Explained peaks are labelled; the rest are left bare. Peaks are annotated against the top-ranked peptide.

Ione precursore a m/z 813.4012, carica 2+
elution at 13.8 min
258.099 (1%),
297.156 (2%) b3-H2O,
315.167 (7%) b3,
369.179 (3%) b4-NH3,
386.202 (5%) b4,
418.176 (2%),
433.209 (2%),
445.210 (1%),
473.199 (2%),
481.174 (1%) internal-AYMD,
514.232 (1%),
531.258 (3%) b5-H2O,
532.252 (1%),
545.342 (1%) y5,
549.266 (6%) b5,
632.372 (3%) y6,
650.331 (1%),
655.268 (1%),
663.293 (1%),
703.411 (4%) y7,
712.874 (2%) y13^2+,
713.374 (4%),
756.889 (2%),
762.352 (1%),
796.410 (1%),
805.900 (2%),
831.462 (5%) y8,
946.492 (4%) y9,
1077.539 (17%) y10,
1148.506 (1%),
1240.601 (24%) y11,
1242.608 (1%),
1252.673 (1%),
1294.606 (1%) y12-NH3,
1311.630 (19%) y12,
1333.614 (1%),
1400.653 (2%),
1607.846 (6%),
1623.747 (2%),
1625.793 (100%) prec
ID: NSIAYMDQASGNVKK - confident, 99%
PTMs: none | Chemical formula: C68H112N20O24S | Precursor error: -0.0 ppm | Share of listed intensity explained: 84% | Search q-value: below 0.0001 | Measured neutral mass: 1624.788 Da | Order taken from the database: N1-S2, G11-K15

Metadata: The biological material was derived from Homo sapiens. The proteins were cleaved with trypsin. Analysis was carried out on maXis.